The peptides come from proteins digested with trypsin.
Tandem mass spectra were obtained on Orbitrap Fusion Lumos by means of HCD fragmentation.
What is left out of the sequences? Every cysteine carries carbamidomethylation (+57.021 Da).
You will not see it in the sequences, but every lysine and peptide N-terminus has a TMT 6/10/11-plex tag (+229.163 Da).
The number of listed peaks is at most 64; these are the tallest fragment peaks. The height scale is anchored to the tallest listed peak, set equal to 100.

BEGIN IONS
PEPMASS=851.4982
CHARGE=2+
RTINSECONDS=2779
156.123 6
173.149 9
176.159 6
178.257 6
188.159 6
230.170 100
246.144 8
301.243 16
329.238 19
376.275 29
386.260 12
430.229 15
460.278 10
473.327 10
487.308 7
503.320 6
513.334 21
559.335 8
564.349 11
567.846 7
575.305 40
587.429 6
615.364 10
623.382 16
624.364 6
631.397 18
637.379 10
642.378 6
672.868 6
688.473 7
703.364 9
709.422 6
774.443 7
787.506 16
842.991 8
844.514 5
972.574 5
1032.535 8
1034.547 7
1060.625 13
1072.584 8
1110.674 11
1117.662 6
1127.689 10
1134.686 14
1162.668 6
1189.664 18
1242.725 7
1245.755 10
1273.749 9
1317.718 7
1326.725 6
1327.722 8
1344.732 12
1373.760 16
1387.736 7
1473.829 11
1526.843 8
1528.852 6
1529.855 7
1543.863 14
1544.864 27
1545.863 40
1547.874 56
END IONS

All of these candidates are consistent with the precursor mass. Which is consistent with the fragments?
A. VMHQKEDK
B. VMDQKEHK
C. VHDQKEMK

Chosen: B (VMDQKEHK).

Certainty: 99%
Fragment assignments: 376.275 = y1 | 513.334 = y2 | 642.378 = y3 | 1127.689 = y5 | 564.349 = y5 2+ | 1242.725 = y6 | 1373.760 = y7 | 329.238 = b1 | 460.278 = b2 | 575.305 = b3 | 703.364 = b4 | 1060.625 = b5 | 1189.664 = b6 | 1326.725 = b7 | 624.364 = y3-H2O | 1110.674 = y5-NH3 | 301.243 = a1 | 842.991 = parent-NH3 2+ | 615.364 = int QKE | 230.170 = tag ion | 1327.722 = b7 13C